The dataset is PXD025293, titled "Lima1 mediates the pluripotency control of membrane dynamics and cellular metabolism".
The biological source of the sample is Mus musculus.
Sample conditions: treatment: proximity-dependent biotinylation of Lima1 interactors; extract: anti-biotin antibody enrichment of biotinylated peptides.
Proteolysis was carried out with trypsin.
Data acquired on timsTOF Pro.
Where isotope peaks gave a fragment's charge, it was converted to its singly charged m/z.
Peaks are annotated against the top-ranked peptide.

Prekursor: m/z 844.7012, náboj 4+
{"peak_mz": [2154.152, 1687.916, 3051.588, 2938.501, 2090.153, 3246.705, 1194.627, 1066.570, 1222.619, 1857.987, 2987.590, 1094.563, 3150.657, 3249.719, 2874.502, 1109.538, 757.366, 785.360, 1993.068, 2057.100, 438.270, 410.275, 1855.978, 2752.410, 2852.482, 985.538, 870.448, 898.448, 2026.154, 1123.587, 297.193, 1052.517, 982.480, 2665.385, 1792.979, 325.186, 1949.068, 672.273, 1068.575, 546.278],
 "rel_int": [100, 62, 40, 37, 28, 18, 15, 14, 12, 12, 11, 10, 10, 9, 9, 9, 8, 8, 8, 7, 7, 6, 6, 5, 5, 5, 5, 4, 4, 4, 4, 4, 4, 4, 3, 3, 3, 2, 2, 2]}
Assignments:
y4	546.278
y16^2	985.538
y17	2057.100
y18	2154.152
y23	2665.385
y24	2752.410
y26	2938.501
y27	3051.588
y28	3150.657
b4	325.186
b5	438.270
b11	1052.517
b12	1109.538
b13	1222.619
y18-H2O^2	1068.575
y26-CH4SO	2874.502
y27-CH4SO	2987.590
a4	297.193
a5	410.275
a13	1194.627
Sequence: AGPVLSVSHGM[Oxidation]GIPSIGIMLHELIKM[Dioxidation]LYHAR [less likely] or AGPVLSVSHGM[Oxidation]GIPSIGIM[Dioxidation]LHELIKMLYHAR [less likely]
Same sequence; the site is what is uncertain.